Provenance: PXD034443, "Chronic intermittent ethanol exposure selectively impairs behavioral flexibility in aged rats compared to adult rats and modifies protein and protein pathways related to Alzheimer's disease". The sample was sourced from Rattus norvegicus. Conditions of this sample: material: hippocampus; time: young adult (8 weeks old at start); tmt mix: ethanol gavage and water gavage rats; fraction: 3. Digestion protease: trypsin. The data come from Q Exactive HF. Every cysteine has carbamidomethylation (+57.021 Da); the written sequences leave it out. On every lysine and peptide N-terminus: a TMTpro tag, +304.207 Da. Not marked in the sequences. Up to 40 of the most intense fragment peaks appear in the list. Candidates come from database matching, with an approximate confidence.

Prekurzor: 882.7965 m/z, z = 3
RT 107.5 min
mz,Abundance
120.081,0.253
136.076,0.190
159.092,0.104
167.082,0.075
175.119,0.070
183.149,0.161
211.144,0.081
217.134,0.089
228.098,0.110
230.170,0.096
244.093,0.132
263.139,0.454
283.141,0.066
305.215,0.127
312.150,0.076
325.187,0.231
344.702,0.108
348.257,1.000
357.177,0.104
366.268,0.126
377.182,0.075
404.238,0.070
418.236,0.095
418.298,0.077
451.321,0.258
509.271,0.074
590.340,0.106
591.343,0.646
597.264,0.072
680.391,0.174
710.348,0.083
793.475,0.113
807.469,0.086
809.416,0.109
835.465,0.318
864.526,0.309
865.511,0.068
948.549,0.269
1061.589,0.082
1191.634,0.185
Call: ATNPFLNESLQDIQPSPINPF (strong, 90%)
Modifications: only the fixed ones; Calculated monoisotopic mass: 2645.3662 Da; Mass error: +0.6 ppm; Matched intensity: 61%; Cleavages seen: 6 of 20; Source protein: Stonin-2 (Ston2, D4AB66); Observed mass: 2645.368 Da; Residues whose order the peaks leave open: A1-N3, P4-F5, N7-E8, S9-I18, P20-F21
Ion assignments: 120.08 imm(F), 183.15 int. PI-CO, 211.14 int. PI, 244.09 int. NE, 263.14 y2, 305.22 intact tag, 325.19 int. PIN, 348.26 a1, 357.18 int. LNE, 377.18 y3, 509.27 int. PSPIN, 591.34 b3, 807.47 a5, 835.47 b5, 948.55 b6, 1191.63 b8